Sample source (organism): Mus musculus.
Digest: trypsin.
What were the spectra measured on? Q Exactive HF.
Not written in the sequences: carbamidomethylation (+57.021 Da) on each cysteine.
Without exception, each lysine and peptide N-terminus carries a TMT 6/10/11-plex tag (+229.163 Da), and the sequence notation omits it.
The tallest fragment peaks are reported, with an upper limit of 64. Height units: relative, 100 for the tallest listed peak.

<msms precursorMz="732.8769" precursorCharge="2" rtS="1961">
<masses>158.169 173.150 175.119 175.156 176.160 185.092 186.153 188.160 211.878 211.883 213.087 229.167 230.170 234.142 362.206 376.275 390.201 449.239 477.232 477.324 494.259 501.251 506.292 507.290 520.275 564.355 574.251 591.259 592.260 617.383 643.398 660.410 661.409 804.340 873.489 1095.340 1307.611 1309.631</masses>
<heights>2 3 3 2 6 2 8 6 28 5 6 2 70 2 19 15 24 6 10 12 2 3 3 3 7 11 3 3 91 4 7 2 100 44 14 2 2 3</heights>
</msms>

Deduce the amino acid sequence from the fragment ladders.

The precursor, m/z 732.8769 with charge state 2+, has neutral mass 1463.739 Da.

The y-ion series, read from the C-terminus, with a start of 19.018 (water plus a proton):
y1 376.275: +357.257 = K(+229.16)
y2 477.324: +101.049 = T
y3 564.355: +87.031 = S
y4 661.409: +97.054 = P
y6 873.489: +212.080 = tentatively D + P, order unknown
Last y ion to whole peptide (MH+): 591.26 = a gap of unknown composition

b series, read from the N-terminus, starting from a proton (1.007):
b1 390.201: +389.194 = C(+57.02) with the terminal +229.16
b2 477.232: +87.031 = S
b3 592.260: +115.028 = D
b5 804.340: +212.080 = tentatively D + P, order unknown

Together the steps give CSD<gap 212.080>PSTK, with each open stretch written as its mass.

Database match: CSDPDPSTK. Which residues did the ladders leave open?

The gap of 212.080 is PD, calculated 212.080.
Total: 1463.733 Da calculated, 1463.739 Da from the precursor.

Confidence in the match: very high, 99%
Marked peaks:
376.275  y1 +K
477.324  y2 +T
564.355  y3 +S
661.409  y4 +P
873.489  y6 +PD
390.201  b1 +C
477.232  b2 +S
592.260  b3 +D
804.340  b5 +PD
643.398  y4-18
574.251  b3-18
362.206  a1
449.239  a2
185.092  PS internal
213.087  DP internal
230.170  intact tag